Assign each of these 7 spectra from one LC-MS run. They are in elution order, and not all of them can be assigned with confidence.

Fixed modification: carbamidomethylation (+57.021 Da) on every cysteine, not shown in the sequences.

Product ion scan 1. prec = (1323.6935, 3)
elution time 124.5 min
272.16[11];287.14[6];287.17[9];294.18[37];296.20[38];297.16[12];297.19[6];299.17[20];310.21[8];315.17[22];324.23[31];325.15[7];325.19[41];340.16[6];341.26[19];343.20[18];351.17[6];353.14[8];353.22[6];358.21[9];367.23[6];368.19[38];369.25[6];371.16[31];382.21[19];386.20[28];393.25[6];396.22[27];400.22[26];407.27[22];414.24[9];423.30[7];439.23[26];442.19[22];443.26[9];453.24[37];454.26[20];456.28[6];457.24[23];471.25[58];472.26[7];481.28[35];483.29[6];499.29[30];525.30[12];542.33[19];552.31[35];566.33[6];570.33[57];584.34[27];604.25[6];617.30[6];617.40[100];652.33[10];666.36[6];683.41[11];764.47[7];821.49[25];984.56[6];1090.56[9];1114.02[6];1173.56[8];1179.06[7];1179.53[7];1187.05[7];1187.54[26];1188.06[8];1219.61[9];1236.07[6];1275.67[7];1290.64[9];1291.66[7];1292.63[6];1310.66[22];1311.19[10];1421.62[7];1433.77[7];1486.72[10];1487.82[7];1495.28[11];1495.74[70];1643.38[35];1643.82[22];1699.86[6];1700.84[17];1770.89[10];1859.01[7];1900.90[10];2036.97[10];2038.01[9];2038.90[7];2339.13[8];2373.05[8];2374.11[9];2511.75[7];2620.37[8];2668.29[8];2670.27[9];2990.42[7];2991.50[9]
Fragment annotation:
* 617.40 = y5
* 1495.74 = y27++
* 325.19 = int. AGVP
* 296.20 = int. VPV
* 294.18 = y2
* 324.23 = int. PII
* 371.16 = int. PGTD
* 584.34 = b7
* 439.23 = int. TSLH
* 821.49 = y7
* 407.27 = y3
* 1310.66 = y23++
* 315.17 = int. SAGV
* 442.19 = int. PGTDA
* 341.26 = a4
* 343.20 = int. AISA
* 1700.84 = y14
* 272.16 = int. AIS
* 683.41 = b8
* 1900.90 = y16
* 1486.72 = y27-H2O++
* 358.21 = int. FPI
* 2038.01 = y17
* 2339.13 = y20
* 764.47 = y6
* 2990.42 = y27
* 566.33 = b7-H2O
* 984.56 = y8
* 393.25 = int. PVVP
* 353.22 = int. GVPV
* 369.25 = b4
* 456.28 = b5
What it could be:
* AIAISAGVPVVPGTDAPITSLHEAHEFSN(deam)TYGFPIIFK at M+1: probable, 90%

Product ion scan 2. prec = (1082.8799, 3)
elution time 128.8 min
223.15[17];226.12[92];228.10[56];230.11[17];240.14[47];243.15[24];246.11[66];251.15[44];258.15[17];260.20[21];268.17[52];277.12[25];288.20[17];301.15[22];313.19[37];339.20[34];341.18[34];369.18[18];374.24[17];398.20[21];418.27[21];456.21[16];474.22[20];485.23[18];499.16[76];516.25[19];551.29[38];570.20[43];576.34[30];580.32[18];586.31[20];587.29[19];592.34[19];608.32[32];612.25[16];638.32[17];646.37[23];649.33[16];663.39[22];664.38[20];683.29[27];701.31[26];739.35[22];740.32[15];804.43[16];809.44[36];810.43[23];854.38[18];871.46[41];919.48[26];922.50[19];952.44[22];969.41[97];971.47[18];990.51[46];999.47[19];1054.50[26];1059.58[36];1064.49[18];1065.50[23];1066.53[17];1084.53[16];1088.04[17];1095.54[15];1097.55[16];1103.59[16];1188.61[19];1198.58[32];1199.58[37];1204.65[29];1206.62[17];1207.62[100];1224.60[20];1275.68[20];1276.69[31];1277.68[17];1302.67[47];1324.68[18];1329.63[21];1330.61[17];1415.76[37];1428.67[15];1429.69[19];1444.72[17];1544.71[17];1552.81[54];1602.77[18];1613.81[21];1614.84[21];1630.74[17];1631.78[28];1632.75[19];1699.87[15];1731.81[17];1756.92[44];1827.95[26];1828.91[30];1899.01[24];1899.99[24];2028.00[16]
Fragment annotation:
* 1207.62 = y21++
* 246.11 = b3
* 228.10 = b3-H2O
* 1552.81 = y12
* 1302.67 = y10
* 240.14 = int. PAA
* 1756.92 = y14
* 1415.76 = y11
* 1059.58 = y8
* 809.44 = y6
* 341.18 = b4-H2O
* 1198.58 = y21-H2O++
* 701.31 = b8-H2O
* 1827.95 = y15
* 646.37 = y5
* 398.20 = b5-H2O
* 1329.63 = b14-H2O
* 516.25 = int. PAAFE
* 587.29 = int. PAAFEA
* 922.50 = y7
* 1188.61 = y9
* 485.23 = b6-H2O
* 1088.04 = y18++
* 258.15 = int. IGS
* 288.20 = y2
* 2028.00 = y17
* 1699.87 = y13
What it could be:
* SGTIGSSELPAAFEAAGFHLNEHLYNMIIR at M+1: confident, 99%

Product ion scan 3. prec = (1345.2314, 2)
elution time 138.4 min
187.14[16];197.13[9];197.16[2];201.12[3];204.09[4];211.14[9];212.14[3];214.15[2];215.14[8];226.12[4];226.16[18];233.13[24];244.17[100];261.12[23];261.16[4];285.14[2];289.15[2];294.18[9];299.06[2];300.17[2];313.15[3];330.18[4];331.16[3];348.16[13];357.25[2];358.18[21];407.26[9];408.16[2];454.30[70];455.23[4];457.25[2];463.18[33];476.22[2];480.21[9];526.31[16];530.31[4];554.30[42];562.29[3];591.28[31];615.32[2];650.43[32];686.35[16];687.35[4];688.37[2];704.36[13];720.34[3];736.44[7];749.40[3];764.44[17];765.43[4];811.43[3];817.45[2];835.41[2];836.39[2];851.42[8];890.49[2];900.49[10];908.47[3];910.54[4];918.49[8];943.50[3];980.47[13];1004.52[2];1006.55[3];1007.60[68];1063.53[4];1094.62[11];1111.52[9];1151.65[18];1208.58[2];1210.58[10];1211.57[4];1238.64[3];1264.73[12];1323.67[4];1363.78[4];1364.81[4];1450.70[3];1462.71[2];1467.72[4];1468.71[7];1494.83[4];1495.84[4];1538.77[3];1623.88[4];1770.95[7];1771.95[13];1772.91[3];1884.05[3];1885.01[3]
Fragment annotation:
* 244.17 = y2
* 454.30 = y4
* 1007.60 = y9
* 554.30 = int. PPYPV
* 463.18 = int. PYSD
* 650.43 = y6
* 591.28 = int. PYSDK
* 233.13 = int. PY-CO
* 261.12 = int. PY
* 358.18 = int. PPY
* 226.16 = y2-H2O
* 1151.65 = y11
* 187.14 = a2
* 348.16 = int. PYS
* 1771.95 = y16 13C
* 704.36 = b12-NH3++
* 1264.73 = y12
* 1094.62 = y10
* 900.49 = b8-H2O
* 294.18 = b3-H2O
* 197.13 = b2-H2O
* 407.26 = int. PVPL
* 211.14 = int. IP
* 215.14 = b2
* 918.49 = b8
* 1770.95 = y16
* 1623.88 = y15
* 1363.78 = y13
* 455.23 = int. PPYP
* 1495.84 = y14 13C
* 910.54 = y8
* 1494.83 = y14
* 331.16 = int. SDK
* 1884.05 = y17
* 313.15 = int. SDK-H2O
* 562.29 = b5
* 357.25 = y3
* 457.25 = b4-H2O
* 408.16 = int. FEM
What it could be:
* TIPYSDKLFEMVLGSPPYPVPLPK at M+1: confident, 99%

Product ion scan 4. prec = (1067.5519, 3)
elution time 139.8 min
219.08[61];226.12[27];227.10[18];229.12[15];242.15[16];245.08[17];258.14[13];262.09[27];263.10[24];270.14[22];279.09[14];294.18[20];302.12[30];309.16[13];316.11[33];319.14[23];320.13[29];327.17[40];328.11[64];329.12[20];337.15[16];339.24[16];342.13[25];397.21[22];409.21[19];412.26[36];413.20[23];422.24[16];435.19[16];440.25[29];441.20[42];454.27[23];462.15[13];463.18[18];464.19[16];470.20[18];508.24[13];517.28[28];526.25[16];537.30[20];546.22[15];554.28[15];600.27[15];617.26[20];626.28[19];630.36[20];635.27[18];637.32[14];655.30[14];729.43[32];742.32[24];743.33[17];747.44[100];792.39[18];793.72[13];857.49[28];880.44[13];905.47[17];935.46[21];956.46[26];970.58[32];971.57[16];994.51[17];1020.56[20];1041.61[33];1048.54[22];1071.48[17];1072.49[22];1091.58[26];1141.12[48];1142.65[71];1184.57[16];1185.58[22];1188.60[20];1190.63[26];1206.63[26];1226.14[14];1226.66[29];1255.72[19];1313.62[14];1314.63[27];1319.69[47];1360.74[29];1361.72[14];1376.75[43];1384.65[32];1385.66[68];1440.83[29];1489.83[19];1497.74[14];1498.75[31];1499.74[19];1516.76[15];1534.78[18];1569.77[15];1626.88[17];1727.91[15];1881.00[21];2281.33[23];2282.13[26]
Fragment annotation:
* 747.44 = y6
* 219.08 = b2
* 1141.12 = y21++
* 1376.75 = y13
* 441.20 = int. PEDV
* 327.17 = int. PATG
* 729.43 = y6-H2O
* 302.12 = b3-H2O
* 1360.74 = y26++
* 320.13 = b3
* 440.25 = int. PATGI
* 342.13 = int. PED
* 454.27 = int. PLKD
* 270.14 = int. PAT
* 397.21 = int. GIPE
* 537.30 = y4
* 1020.56 = y9
* 294.18 = y2
* 409.21 = y3
* 1489.83 = y14
* 994.51 = y28+++
* 1626.88 = y15
* 339.24 = int. PLK
* 1727.91 = y16
* 554.28 = int. PEDVL
* 1226.14 = y23++
* 258.14 = int. VAS
* 462.15 = b4-H2O
What it could be:
* SMTCPATGIPEDVLTHIGEVASSVPLKDFK at M+1: probable, 90%

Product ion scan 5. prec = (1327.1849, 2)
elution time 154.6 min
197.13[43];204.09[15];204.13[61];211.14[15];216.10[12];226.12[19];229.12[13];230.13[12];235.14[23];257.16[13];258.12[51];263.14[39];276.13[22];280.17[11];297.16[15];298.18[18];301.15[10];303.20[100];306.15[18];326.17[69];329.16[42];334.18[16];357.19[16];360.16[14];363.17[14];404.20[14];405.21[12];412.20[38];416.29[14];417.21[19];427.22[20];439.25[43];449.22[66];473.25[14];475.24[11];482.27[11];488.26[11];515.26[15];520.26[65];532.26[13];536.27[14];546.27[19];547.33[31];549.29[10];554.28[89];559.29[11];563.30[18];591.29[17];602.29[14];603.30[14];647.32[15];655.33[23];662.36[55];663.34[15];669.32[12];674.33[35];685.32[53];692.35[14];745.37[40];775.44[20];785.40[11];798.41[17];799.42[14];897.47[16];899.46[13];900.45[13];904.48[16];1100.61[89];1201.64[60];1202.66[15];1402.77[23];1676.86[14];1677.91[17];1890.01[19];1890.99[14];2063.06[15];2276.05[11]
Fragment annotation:
* 303.20 = y3
* 554.28 = int. PVEID
* 1100.61 = y10
* 326.17 = int. PVE
* 449.22 = b3
* 520.26 = b4
* 204.13 = y2
* 1201.64 = y11
* 662.36 = y6
* 685.32 = int. PVEIDM
* 258.12 = int. WA
* 197.13 = int. PV
* 439.25 = int. PVEI
* 329.16 = int. WAA
* 745.37 = b7-H2O
* 263.14 = b2
* 674.33 = b6-H2O
* 547.33 = y5
* 235.14 = a2
* 775.44 = y7
* 298.18 = int. TPV
* 1677.91 = y15
* 591.29 = b5
* 904.48 = y8
* 357.19 = int. VWA
* 2063.06 = y20
* 416.29 = y4
* 692.35 = b6
* 473.25 = int. IDMI
* 360.16 = int. IDM
* 1890.99 = y18
* 229.12 = int. VE
* 230.13 = int. WA-CO
* 280.17 = int. TPV-H2O
* 301.15 = int. ATAG
What it could be:
* YVWAATAGGVFQ(deam)SITPVEIDMIVGK: possible, 55%
* YVWAATAGGVFQSITPVEIDMIVGK at M+1: unlikely, 30%

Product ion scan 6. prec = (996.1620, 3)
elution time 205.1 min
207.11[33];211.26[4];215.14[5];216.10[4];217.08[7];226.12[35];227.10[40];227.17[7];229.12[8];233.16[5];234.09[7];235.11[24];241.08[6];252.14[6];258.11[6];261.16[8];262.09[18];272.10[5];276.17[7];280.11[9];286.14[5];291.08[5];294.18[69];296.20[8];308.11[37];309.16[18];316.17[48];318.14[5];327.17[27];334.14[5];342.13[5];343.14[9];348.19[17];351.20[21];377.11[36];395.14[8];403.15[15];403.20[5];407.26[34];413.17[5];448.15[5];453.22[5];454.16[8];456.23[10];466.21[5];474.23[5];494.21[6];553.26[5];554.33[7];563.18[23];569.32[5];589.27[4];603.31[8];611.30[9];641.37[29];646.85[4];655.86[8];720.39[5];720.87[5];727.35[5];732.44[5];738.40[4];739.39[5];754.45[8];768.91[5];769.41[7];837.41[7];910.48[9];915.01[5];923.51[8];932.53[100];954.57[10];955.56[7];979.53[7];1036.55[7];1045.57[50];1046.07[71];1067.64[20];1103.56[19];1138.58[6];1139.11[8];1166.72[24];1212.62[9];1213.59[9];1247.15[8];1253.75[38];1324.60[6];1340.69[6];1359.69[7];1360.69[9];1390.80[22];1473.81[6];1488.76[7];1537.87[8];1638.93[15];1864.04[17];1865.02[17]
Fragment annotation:
* 932.53 = y16++
* 1046.07 = y18++ 13C
* 294.18 = y2
* 1045.57 = y18++
* 316.17 = b3-H2O
* 1253.75 = y11
* 377.11 = int. CTD
* 407.26 = y3
* 641.37 = y5
* 327.17 = int. PQT
* 1166.72 = y10
* 1390.80 = y12
* 1067.64 = y9
* 309.16 = int. PQT-H2O
* 1864.04 = y16
* 348.19 = int. LSF
* 1638.93 = y14
* 954.57 = y8
* 923.51 = y16-H2O++
* 754.45 = y6
* 395.14 = int. SFC
* 1537.87 = y13
* 1036.55 = y18-H2O++
* 554.33 = y4
* 276.17 = y2-H2O
* 494.21 = b4
* 413.17 = int. ADPE
* 553.26 = int. PEPQT
* 466.21 = a4
* 448.15 = int. CTDA
* 342.13 = int. DPE
What it could be:
* VSFCTDADPEPQTFHSVLSLLSFLFK at M+1: likely, 70%
* VSFCTDADPEPQ(deam)TFHSVLSLLSFLFK: unlikely, 5%

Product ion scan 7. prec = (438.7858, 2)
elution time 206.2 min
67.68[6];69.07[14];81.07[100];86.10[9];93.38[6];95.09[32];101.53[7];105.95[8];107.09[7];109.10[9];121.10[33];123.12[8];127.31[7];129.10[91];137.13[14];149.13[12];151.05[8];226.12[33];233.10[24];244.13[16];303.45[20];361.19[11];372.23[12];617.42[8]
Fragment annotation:
* 129.10 = y1-H2O
* 86.10 = Imm-L/I
What it could be:
* KRGSIVSK at M+2: possible, 60%

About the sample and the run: Sample species: Felis catus. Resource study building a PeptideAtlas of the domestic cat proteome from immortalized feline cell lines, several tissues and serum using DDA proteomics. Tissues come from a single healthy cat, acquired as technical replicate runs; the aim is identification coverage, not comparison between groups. Sample details: material: brain tissue; health: healthy. enzyme=trypsin. Spectra from Q Exactive HF, fragmentation method HCD.